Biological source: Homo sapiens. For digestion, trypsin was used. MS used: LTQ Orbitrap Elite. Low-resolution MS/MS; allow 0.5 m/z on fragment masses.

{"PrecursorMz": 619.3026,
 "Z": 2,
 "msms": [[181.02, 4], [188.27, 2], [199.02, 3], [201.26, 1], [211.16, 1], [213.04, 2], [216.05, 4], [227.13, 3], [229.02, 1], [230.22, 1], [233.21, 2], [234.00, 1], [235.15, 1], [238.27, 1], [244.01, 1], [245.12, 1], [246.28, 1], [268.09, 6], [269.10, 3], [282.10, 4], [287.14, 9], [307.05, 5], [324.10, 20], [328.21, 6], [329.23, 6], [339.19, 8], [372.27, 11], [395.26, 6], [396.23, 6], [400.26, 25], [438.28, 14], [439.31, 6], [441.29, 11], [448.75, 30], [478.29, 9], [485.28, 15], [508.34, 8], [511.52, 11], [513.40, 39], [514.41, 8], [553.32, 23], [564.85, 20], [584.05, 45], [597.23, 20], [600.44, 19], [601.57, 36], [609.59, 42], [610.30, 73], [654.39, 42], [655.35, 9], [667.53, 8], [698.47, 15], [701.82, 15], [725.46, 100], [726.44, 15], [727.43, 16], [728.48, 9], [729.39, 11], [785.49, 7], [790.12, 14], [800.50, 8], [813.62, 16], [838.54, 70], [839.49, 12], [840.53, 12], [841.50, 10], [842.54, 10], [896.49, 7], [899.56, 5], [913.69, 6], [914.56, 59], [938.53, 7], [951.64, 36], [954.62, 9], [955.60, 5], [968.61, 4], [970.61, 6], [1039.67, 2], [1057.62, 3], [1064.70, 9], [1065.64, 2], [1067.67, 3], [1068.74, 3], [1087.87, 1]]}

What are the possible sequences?
YC[Carbamidomethyl]TDTGVLFR[Label:13C(6)] [0.99]

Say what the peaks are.
y1 +R[Label:13C(6)] = 181.02, y2 +F = 328.21, y3 +L = 441.29, y5 +GV = 597.23, y6 +T = 698.47, y7 +D = 813.62, y8 +T = 914.56, b2 +YC[Carbamidomethyl] = 324.10, y8-H2O = 896.49, p-H2O(2+) = 610.30

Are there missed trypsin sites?
No, none.

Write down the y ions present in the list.
y1, y2, y3, y5, y6, y7 and y8.